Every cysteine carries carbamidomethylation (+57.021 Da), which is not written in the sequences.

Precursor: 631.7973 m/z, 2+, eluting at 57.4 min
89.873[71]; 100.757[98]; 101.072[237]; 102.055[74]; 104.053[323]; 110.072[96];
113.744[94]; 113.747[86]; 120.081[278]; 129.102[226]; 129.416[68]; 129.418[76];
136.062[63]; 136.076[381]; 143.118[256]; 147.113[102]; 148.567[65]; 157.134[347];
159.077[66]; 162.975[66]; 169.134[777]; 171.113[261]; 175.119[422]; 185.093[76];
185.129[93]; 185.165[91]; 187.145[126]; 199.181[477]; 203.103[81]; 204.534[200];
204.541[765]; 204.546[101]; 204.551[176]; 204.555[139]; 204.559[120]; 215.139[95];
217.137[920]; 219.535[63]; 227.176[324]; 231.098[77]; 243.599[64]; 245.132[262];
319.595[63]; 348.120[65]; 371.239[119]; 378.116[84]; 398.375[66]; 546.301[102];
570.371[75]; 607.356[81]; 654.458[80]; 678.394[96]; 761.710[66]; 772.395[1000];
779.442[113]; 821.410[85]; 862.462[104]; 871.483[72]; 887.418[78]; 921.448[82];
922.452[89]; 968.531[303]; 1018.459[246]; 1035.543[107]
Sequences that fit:
#1 LMMDPESGLNR (prob. 99%)
Modifications: none | Molecular formula: C51H87N15O18S2 | Matched intensity: 29% | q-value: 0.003
Annotated peaks: 175.119: y1 | 546.301: y5 | 772.395: y7 | 887.418: y8 | 1018.459: y9 | 245.132: b2 | 217.137: a2 | 378.116: MMD internal | 102.055: Imm-E | 104.053: Imm-M

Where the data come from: The peptides come from proteins digested with trypsin. Acquisition was done on Q Exactive.